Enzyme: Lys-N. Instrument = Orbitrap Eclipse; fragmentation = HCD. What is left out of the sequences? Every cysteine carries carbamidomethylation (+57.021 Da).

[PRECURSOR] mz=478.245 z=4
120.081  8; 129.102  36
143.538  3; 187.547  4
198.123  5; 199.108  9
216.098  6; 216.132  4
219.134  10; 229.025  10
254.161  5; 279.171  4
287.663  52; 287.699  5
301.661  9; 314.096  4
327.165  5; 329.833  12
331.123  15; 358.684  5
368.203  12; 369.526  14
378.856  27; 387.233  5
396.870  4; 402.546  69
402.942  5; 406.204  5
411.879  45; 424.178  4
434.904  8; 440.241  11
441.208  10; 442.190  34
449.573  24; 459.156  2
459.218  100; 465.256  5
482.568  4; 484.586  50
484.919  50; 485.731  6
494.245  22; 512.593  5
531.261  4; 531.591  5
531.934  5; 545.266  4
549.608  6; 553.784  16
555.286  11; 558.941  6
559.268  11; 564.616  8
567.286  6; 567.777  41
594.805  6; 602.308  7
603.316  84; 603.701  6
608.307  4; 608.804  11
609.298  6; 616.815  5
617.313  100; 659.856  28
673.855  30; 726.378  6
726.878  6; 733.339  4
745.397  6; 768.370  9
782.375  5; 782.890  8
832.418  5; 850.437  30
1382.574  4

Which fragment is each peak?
{"120.081": "imm. F", "198.123": "b2-H2O", "199.108": "b2-NH3", "216.132": "b2", "219.134": "y2", "327.165": "b3-NH3", "329.833": "y8 3+", "331.123": "SQD internal", "368.203": "PRN internal", "441.208": "b4-H2O", "442.190": "b4-NH3", "459.218": "b4", "465.256": "PRNP internal", "482.568": "b12 3+", "484.586": "y12 3+", "484.919": "y12 3+ isotope", "485.731": "y8-NH3 2+", "494.245": "y8 2+", "531.591": "b13 3+", "564.616": "b14 3+", "602.308": "b15 3+", "726.378": "y12 2+", "726.878": "y12 2+ isotope", "832.418": "y7-H2O", "850.437": "y7"}

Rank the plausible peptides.
KSQDPRNPHNDRFVLS
Confidence: 99%
Lower-ranked matches: none close

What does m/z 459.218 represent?
The ion b4 accounts for m/z 459.218: the first 4 residues (KSQD), charge 1+.